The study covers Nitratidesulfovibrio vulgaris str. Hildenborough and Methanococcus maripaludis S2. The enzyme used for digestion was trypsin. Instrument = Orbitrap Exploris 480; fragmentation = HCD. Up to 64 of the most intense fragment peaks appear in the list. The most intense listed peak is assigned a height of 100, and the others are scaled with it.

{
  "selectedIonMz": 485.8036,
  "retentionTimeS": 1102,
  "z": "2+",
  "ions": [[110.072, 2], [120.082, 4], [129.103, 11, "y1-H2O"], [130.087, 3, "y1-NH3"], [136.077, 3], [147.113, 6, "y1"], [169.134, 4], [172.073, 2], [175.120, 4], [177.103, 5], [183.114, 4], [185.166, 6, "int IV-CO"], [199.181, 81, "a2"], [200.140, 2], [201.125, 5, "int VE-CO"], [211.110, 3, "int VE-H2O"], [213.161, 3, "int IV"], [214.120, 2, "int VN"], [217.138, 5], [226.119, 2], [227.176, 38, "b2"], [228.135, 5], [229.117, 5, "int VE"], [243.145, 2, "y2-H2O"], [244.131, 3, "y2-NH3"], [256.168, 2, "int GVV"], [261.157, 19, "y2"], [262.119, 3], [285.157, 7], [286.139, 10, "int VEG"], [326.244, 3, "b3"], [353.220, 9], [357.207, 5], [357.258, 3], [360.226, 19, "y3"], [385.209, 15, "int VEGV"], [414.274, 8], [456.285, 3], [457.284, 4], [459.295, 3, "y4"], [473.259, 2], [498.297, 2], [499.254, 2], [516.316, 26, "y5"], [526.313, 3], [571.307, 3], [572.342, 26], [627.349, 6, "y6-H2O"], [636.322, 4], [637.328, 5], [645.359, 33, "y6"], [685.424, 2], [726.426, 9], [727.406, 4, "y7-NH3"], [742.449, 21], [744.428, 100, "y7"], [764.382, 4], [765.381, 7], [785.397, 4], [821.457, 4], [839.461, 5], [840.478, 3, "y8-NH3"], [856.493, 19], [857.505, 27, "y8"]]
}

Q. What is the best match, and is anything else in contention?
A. IIVEGVVNK
Est. probability: 99%
Another precursor seems to contribute: INGISAGPIK [z=2] - 228.135 [b2], 285.157 [b3], 414.274 [y4], 572.342 [y6], 685.424 [y7], 742.449 [y8], 856.493 [y9]